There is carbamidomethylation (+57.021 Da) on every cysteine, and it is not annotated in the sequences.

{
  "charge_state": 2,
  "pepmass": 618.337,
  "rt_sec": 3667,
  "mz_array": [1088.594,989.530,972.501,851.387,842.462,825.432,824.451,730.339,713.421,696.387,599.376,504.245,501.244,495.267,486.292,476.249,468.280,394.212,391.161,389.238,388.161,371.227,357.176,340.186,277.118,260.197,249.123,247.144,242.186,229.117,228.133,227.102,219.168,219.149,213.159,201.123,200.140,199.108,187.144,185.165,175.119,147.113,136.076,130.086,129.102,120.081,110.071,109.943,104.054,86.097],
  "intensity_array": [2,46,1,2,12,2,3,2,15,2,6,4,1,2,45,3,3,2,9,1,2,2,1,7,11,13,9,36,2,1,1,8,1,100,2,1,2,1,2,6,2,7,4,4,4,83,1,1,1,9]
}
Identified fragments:
147.113: y1 +K
260.197: y2 +L
389.238: y3 +E
486.292: y4 +P
599.376: y5 +L
713.421: y6 +N
842.462: y7 +E
989.530: y8 +F
495.267: y8(2+)
1088.594: y9 +V
247.144: b2 +FV
394.212: b3 +F
129.102: y1-18
130.086: y1-17
242.186: y2-18
371.227: y3-18
468.280: y4-18
696.387: y6-17
824.451: y7-18
825.432: y7-17
972.501: y8-17
219.149: a2
199.108: int(PE-28)
200.140: int(NL-28)
227.102: int(PE)
228.133: int(NL)
249.123: int(FE-28)
277.118: int(FE)
340.186: int(LPE)
357.176: int(ENL)
391.161: int(FEN)
504.245: int(FENL)
86.097: Imm-L/I
120.081: Imm-F
Peptide matches:
1. FVFENLPELK (confidence 99%)
Mods: none
Elemental formula: C60H90N12O16
Calculated monoisotopic mass: 1234.6598 Da
Cleavages seen: 9 of 9
Protein match: Neurochondrin-like protein (PSYICH_LOCUS10951, A0A9P0GHT7)
Position in protein: 551-560
Order taken from the database: none

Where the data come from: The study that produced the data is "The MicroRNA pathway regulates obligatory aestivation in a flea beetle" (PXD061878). The sample was sourced from Psylliodes chrysocephalus. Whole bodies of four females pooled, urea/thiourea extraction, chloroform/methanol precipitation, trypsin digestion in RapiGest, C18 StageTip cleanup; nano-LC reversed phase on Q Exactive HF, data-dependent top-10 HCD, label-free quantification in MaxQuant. Sample details: material: whole body, adult females (pool of 4). Digestion: trypsin. Fragmentation by HCD.